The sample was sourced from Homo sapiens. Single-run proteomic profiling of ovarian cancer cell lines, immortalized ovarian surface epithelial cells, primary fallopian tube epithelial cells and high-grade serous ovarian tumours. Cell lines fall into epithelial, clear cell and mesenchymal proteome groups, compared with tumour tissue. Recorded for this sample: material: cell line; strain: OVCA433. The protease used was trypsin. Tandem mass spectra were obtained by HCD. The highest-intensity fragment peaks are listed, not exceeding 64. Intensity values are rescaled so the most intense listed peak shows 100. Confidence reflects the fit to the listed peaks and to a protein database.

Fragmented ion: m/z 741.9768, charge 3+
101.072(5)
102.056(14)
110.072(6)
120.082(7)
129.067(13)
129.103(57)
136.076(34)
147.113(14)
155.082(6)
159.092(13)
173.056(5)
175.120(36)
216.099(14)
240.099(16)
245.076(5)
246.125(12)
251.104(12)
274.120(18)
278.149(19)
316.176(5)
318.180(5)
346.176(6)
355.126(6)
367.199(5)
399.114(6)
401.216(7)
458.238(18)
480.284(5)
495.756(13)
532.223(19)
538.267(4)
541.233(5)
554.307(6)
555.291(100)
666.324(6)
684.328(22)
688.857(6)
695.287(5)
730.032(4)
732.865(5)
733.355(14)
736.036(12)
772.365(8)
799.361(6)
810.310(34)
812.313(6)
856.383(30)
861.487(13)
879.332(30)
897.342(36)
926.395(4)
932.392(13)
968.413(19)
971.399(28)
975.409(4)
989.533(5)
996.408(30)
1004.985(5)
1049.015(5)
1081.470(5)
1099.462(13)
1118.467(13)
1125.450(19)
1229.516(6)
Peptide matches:
#1 MREDYDSVEQDGDEPGPQ(deam)R [99%]
Theoretical neutral mass: 2222.9022 Da
Error: +2.9 ppm
Bond coverage: 14 of 18
Precursor neutral mass: 2222.909 Da
Order taken from the database: M1-D4, P17-Q18
Ions assigned:
y5	555.29
b7	897.34
y1	175.12
b6	810.31
imm(Y)	136.08
b8	996.41
y8	856.38
b7-H2O	879.33
y9	971.40
y6	684.33
y5(2+)	278.15
b9	1125.45
b4	532.22
a8	968.41
y4	458.24
imm(E)	102.06
y10	1099.46
y3	401.22
y7	799.36
y6-H2O	666.32
int PG	155.08
int DG	173.06
y10-H2O(2+)	541.23
y10-H2O	1081.47
imm(Q)	101.07
b5	695.29
int ED	245.08
y5-NH3	538.27
Likely interfering peptide: YSIWC(cam)STEHGNK (2+, m/z 741.33): y1 147.11, b2 251.10, y3 318.18, y7 772.37, y8 932.39, y9 1118.47